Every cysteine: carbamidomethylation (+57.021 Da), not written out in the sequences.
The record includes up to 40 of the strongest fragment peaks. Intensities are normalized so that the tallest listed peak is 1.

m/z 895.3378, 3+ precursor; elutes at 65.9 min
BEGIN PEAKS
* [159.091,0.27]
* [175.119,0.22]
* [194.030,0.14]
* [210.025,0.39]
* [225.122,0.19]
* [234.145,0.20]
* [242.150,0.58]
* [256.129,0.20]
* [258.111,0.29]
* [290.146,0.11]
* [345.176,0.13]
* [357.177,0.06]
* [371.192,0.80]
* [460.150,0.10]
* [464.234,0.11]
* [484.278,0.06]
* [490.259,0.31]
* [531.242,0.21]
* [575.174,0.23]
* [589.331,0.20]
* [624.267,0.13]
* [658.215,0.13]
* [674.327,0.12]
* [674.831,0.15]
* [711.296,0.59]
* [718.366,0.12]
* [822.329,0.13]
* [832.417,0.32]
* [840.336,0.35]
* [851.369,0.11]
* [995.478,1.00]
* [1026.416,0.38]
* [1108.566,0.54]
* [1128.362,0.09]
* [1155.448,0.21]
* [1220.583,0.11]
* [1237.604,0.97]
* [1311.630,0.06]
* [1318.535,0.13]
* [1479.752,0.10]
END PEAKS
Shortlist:
- SSVQEPCDSDTCYEWESCTESK (0.90)
Modified residues: only the fixed ones
Formula: C107H158N28O47S3
Theoretical neutral mass: 2682.9996 Da
Precursor error: -3.0 ppm
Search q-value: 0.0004
Protein match: Complement component C6 (CO6, C0H9G0)
Location: 861-882
Species: Salmo salar
Peak annotations:
- imm W, 159.091
- y2, 234.145
- b3-H2O, 256.129
- y3-H2O, 345.176
- internal VQE, 357.177
- internal PCDS, 460.150
- y4, 464.234
- b5, 531.242
- internal PCDSD, 575.174
- y5, 624.267
- y6, 711.296
- y7-H2O, 822.329
- y7, 840.336
- y8, 1026.416
- y9, 1155.448
- y10, 1318.535

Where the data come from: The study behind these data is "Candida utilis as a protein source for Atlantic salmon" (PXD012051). Source organism: Salmo salar. Sample details: material: blood plasma. Proteins were cut into peptides with trypsin. The instrument used was Q Exactive.